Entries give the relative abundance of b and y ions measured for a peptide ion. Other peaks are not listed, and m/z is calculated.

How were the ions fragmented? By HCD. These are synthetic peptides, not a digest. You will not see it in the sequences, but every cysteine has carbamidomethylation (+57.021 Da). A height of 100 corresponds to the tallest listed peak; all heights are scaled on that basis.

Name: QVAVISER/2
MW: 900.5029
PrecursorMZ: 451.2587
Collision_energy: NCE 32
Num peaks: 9
175.119 14 y1
228.134 7 b2
299.171 4 b3
304.162 3 y2
391.194 34 y3
504.278 73 y4
603.346 29 y5
674.383 100 y6
773.452 8 y7

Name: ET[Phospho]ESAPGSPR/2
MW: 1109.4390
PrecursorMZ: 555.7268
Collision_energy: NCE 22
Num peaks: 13
257.143 2 y5²⁺
272.172 9 y2
311.064 2 b2
359.204 1 y3
416.225 4 y4
440.106 2 b3
513.278 100 y5
527.138 2 b4
584.315 11 y6
598.176 5 b5
671.347 11 y7
800.390 4 y8
839.282 1 b8

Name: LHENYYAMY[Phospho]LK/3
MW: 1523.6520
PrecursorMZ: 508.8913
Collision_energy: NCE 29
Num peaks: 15
147.113 10 y1
251.150 10 b2
260.197 9 y2
317.637 5 y4²⁺
353.156 4 y5²⁺
380.193 6 b3
494.236 22 b4
503.227 28 y3
516.219 2 y7²⁺
634.267 50 y4
657.299 72 b5
705.304 100 y5
820.362 12 b6
868.367 8 y6
891.400 7 b7

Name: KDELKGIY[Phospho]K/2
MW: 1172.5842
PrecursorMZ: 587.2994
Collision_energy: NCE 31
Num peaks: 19
147.113 20 y1
244.129 24 b2
373.172 11 b3
390.142 67 y2
401.217 14 y6²⁺
465.738 6 y7²⁺
486.256 22 b4
503.227 7 y3
514.247 14 b8²⁺
523.252 39 y8²⁺
560.248 100 y4
614.351 38 b5
671.372 2 b6
688.343 41 y5
784.456 22 b7
801.427 24 y6
930.470 26 y7
1027.486 24 b8
1045.497 70 y8

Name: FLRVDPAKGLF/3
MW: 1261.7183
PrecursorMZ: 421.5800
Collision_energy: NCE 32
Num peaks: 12
166.086 100 y1
279.170 20 y2
316.692 29 y6²⁺
417.261 31 b3
464.287 45 y4
492.785 16 b9²⁺
501.790 27 y9²⁺
535.324 28 y5
558.332 32 y10²⁺
631.356 94 b5
632.377 46 y6
799.446 24 b7

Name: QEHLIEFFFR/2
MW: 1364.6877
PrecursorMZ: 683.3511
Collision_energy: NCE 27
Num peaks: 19
175.119 11 y1
258.108 6 b2
322.187 6 y2
395.167 27 b3
469.256 10 y3
508.251 13 b4
554.801 100 y8²⁺
616.324 29 y4
619.322 7 y9²⁺
621.336 7 b5
745.367 69 y5
750.378 4 b6
858.451 94 y6
897.446 2 b7
971.535 57 y7
1044.515 2 b8
1108.594 35 y8
1191.583 1 b9
1237.636 1 y9

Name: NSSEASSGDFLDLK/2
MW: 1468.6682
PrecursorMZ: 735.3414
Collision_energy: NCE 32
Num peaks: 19
147.113 16 y1
202.082 80 b2
260.197 35 y2
289.114 10 b3
375.224 34 y3
418.157 13 b4
488.308 18 y4
489.194 6 b5
576.226 2 b6
635.376 32 y5
678.320 3 y13²⁺
750.403 8 y6
807.425 38 y7
894.457 56 y8
981.489 100 y9
1052.526 88 y10
1181.568 33 y11
1268.600 44 y12
1355.633 3 y13

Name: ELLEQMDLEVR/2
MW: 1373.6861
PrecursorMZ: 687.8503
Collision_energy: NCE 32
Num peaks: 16
175.119 21 y1
243.134 100 b2
274.187 31 y2
356.218 11 b3
381.694 1 y6²⁺
403.230 18 y3
445.724 2 y7²⁺
485.261 4 b4
516.314 37 y4
613.319 2 b5
631.341 44 y5
744.360 1 b6
762.381 66 y6
890.440 74 y7
1019.483 78 y8
1132.567 41 y9

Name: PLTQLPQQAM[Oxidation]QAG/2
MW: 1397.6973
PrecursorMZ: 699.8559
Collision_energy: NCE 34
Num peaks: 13
147.076 6 y2
211.144 44 b2
275.135 13 y3
312.192 33 b3
422.170 10 y4
440.250 79 b4
553.334 100 b5
650.387 5 b6
778.446 15 b7
846.377 22 y8
906.504 12 b8
977.541 16 b9
1124.577 3 b10